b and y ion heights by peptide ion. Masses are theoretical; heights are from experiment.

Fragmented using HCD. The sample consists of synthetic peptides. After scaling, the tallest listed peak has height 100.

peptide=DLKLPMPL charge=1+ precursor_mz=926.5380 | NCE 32
229.155, 100 y2
357.213, 12 b3
360.195, 5 y3
457.248, 14 y4
470.297, 51 b4
567.350, 6 b5
570.332, 8 y5
698.391, 8 b6

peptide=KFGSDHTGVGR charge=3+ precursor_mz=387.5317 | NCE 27
175.119, 21 y1
232.140, 15 y2
313.672, 11 y6++
336.659, 20 b6++
388.230, 100 y4
414.702, 13 y8++
443.212, 52 y9++
489.278, 67 y5
516.747, 84 y10++
535.251, 15 b5
626.337, 13 y6
828.396, 12 y8

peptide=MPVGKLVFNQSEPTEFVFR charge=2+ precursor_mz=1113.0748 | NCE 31
175.119, 18 y1
229.101, 15 b2
322.187, 14 y2
328.169, 44 b3
385.190, 15 b4
421.256, 5 y3
513.285, 44 b5
568.324, 20 y4
626.369, 62 b6
725.438, 49 b7
872.506, 20 b8
895.467, 71 y7
920.983, 10 y15++
949.494, 34 y16++
986.549, 10 b9
999.028, 7 y17++
1024.510, 13 y8
1047.555, 29 y18++
1111.542, 53 y9
1114.608, 8 b10
1239.600, 22 y10
1330.682, 11 b12
1353.643, 55 y11
1500.712, 100 y12
1599.780, 69 y13
1712.864, 51 y14
1897.981, 15 y16
1997.049, 5 y17

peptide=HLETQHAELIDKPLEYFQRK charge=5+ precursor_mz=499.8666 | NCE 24
147.113, 3 y1
216.140, 2 y3++
251.150, 12 b2
289.674, 7 y4++
303.214, 3 y2
305.153, 2 b5++
360.866, 44 y8+++
371.206, 25 y5++
373.683, 16 b6++
380.193, 4 b3
403.564, 14 y9+++
409.201, 9 b7++
431.272, 18 y3
435.727, 4 y6++
441.907, 2 y10+++
472.581, 2 b12+++
473.723, 36 b8++
479.601, 2 y11+++
481.241, 5 b4
492.269, 11 y7++
504.932, 4 b13+++
517.296, 5 y12+++
530.265, 62 b9++
540.795, 100 y8++
542.626, 6 b14+++
560.310, 5 y13+++
578.341, 12 y4
583.989, 15 y14+++
585.641, 20 b15+++
586.807, 12 b10++
604.843, 6 y9++
609.299, 11 b5
629.676, 20 y15+++
639.995, 12 b16+++
644.320, 34 b11++
662.356, 12 y10++
706.044, 3 y17+++
708.367, 3 b12++
718.898, 3 y11++
741.404, 5 y5
746.358, 2 b6
775.440, 3 y12++
870.447, 3 y6
983.531, 1 y7
1059.522, 1 b9
1080.584, 2 y8

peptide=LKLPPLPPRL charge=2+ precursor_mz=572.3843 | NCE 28
132.102, 2 y1
242.186, 21 b2
288.203, 1 y2
346.726, 9 y6++
355.270, 22 b3
385.256, 1 y3
395.253, 91 y7++
451.795, 1 y8++
482.309, 16 y4
515.842, 1 y9++
595.393, 3 y5
662.460, 1 b6
692.445, 32 y6
789.498, 100 y7
902.582, 25 y8

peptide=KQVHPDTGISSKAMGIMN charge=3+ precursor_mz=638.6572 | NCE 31
133.061, 100 y1
257.161, 2 b2
264.101, 39 y2
353.188, 9 b6++
356.229, 6 b3
403.711, 5 b7++
432.222, 16 b8++
488.764, 11 b9++
493.288, 48 b4
532.280, 6 b10++
575.796, 2 b11++
639.844, 14 b12++
675.362, 19 b13++
705.368, 7 b6
711.342, 2 y14++
740.882, 8 b14++
764.379, 5 y7
769.393, 16 b15++
806.416, 7 b7
825.935, 50 b16++
863.437, 12 b8
891.456, 19 b17++
938.443, 12 y9
976.521, 9 b9
1063.553, 3 b10
1108.549, 2 y11
1150.585, 4 b11
1278.680, 2 b12

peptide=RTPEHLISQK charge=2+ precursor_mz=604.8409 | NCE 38
147.113, 27 y1
275.171, 7 y2
311.159, 100 b5++
362.203, 38 y3
367.701, 44 b6++
424.243, 8 b7++
467.759, 12 b8++
475.287, 11 y4
476.267, 7 y8++
484.251, 38 b4
621.310, 57 b5
734.394, 37 b6
847.478, 27 b7
934.510, 17 b8

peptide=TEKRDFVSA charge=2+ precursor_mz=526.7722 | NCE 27
177.087, 71 y2
231.098, 24 b2
276.155, 4 y3
315.664, 1 b5++
359.193, 1 b3
389.198, 7 b6++
411.727, 43 y7++
423.224, 3 y4
438.732, 100 b7++
476.248, 8 y8++
482.248, 53 b8++
515.294, 3 b4
630.321, 12 b5
694.352, 8 y6
777.389, 14 b6
822.447, 22 y7
876.457, 62 b7
951.489, 1 y8
963.489, 2 b8